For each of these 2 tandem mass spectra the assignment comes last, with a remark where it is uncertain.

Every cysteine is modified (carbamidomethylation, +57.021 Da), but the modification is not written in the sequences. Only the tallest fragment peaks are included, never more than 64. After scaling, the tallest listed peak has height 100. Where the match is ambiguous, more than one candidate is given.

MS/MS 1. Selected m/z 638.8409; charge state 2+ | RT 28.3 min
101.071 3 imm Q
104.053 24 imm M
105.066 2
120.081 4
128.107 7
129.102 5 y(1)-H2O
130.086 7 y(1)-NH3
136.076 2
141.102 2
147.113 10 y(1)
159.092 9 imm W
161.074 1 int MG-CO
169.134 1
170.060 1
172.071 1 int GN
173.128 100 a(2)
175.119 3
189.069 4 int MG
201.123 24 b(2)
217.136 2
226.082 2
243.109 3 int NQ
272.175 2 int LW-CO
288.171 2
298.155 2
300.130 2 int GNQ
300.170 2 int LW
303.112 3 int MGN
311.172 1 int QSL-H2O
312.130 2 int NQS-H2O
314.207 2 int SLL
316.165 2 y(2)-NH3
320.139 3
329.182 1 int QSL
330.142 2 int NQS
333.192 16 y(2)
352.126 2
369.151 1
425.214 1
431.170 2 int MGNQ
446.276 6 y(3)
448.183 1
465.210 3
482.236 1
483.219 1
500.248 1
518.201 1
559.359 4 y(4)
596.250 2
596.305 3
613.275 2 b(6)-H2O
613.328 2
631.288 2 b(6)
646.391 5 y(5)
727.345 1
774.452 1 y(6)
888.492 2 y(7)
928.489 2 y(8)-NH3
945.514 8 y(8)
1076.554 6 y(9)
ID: SIMGNQSLLWK (prob. 99%)

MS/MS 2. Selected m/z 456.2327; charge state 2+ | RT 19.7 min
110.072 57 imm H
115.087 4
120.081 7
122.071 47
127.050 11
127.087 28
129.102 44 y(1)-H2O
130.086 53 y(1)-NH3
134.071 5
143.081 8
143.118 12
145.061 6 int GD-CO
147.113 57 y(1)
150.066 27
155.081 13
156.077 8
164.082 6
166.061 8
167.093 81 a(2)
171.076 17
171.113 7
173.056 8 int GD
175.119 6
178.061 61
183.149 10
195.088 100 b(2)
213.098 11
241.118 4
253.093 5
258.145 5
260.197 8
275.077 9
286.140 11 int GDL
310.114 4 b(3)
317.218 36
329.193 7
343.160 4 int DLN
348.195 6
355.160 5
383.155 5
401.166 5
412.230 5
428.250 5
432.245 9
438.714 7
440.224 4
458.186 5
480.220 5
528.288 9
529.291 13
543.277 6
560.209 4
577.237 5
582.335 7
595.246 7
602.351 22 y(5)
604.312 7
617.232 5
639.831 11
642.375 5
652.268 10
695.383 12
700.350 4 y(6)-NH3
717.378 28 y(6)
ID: HGDLNEVK (prob. 75%)

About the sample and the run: Peptides were generated by digestion with trypsin. Which instrument? Q Exactive.